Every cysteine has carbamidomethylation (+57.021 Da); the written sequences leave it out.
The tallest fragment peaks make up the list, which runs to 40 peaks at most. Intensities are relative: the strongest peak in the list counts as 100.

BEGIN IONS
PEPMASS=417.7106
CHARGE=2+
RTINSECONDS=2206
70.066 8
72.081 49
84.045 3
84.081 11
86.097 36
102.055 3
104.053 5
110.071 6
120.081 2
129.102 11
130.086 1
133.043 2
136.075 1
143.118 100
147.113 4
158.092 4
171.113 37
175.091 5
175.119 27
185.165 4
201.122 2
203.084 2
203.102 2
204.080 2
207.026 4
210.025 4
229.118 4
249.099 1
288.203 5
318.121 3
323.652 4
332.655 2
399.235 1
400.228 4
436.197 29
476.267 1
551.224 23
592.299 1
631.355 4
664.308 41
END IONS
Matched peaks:
175.119: y1+
436.197: y3+
551.224: y4+
664.308: y5+
332.655: y5++
171.113: b2+
158.092: y1-NH3+
318.121: y2-NH3+
323.652: y5-H2O++
143.118: a2+
201.122: int. LD-CO
229.118: int. LD
72.081: Imm-V
86.097: Imm-L/I
133.043: Imm-C(cam)
Putative IDs:
1. AVLDTCR 95%
Mods: only the fixed ones
Molecular formula: C33H59N11O12S
Cleavages seen: 4 of 6
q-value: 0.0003
Protein match: Cysteine desulfurase IscS (iscS, Q9HXI8)
Order taken from the database: A1-V2, T5-C6

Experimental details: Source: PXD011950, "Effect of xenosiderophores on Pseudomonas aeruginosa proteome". This one is from Pseudomonas aeruginosa PAO1. Digestion: trypsin. Instrument | Q Exactive.